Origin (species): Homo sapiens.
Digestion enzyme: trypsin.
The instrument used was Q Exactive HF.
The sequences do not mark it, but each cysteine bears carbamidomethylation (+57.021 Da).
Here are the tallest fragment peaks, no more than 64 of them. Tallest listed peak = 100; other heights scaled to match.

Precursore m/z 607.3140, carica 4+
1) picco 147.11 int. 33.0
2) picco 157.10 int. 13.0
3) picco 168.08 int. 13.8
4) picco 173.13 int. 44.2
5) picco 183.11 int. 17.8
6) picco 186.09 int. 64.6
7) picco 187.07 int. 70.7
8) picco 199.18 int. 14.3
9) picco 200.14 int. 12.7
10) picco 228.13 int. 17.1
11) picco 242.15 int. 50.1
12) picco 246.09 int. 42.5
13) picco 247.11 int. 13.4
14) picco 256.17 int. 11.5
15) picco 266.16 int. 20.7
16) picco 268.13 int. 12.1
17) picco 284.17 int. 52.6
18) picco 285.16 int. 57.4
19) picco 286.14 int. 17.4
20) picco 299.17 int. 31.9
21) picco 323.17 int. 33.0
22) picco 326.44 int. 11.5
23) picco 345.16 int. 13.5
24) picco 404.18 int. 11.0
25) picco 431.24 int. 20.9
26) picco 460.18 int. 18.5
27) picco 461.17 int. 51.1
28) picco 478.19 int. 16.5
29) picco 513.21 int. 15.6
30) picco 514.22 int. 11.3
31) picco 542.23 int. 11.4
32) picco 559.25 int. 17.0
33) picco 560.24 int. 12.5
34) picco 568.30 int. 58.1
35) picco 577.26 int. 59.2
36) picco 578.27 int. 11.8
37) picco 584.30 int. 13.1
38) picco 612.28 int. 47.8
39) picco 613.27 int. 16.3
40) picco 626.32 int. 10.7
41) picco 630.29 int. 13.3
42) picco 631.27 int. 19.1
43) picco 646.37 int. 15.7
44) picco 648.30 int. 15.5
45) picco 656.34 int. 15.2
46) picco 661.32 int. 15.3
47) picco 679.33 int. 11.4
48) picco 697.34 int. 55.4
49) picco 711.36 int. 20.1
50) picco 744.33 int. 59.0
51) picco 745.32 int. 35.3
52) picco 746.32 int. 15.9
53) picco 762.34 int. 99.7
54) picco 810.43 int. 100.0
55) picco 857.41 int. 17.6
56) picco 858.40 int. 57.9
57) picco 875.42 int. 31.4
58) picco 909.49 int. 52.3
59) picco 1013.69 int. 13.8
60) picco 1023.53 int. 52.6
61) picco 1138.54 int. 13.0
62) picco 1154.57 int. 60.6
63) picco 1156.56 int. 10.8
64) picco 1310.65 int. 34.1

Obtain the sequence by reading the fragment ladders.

For precursor m/z 607.3140 and charge 4+: neutral mass 2425.227 Da.

y ions, from the C-terminus, starting at water plus a proton (19.018):
y1 147.11: +128.09 = K
y2 284.17: +137.06 = H
y3 431.24: +147.07 = F
y4 568.30: +137.06 = H
y5 697.34: +129.04 = E
y6 810.43: +113.09 = L/I
y7 909.49: +99.06 = V
y8 1023.53: +114.04 = N
y9 1154.57: +131.04 = M
y11 1310.65: +156.08 = a gap that fits G + V (order open)
Interval from the last y ion to the full peptide (MH+): 1115.58 = an unassigned stretch

b series | from N-terminus | start H+ (1.007):
b? 478.19: +477.18 = an unassigned stretch
b? 577.26: +99.07 = V
b? 648.30: +71.04 = A
b? 762.34: +114.04 = N
b? 875.42: +113.08 = L/I

Given the precursor mass, the b ion at 875.42 and the y ion at 1310.65 break bonds that are 241.17 apart: a gap that fits K + L/I (order open)

Reading, N- to C-terminus: [477.18 Da]VANL[241.17 Da][156.08 Da]MNVLEHFHK (unresolved stretches are given as masses). L = Leu or Ile.

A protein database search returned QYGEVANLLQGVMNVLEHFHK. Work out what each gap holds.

QYGE accounts for the 477.18 gap (calc. 477.186).
LQ accounts for the 241.17 gap (calc. 241.143).
GV accounts for the 156.08 gap (calc. 156.090).
Total: 2425.221 Da calculated, 2425.227 Da from the precursor.

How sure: 98%
Assignments:
147.11 y1
284.17 y2
431.24 y3
568.30 y4
697.34 y5
810.43 y6
909.49 y7
1023.53 y8
1154.57 y9
1310.65 y11
478.19 b4
577.26 b5
648.30 b6
762.34 b7
875.42 b8
266.16 y2-H2O
679.33 y5-H2O
711.36 y12-NH3^2+
460.18 b4-H2O
461.17 b4-NH3
559.25 b5-H2O
630.29 b6-H2O
631.27 b6-NH3
744.33 b7-H2O
745.32 b7-NH3
857.41 b8-H2O
858.40 b8-NH3
1156.56 b11-NH3
157.10 internal GV
186.09 internal AN
187.07 internal GE
200.14 internal NL-CO
228.13 internal NL
242.15 internal LQ
246.09 internal MN
285.16 internal VAN
286.14 internal GEV
299.17 internal ANL
345.16 internal VMN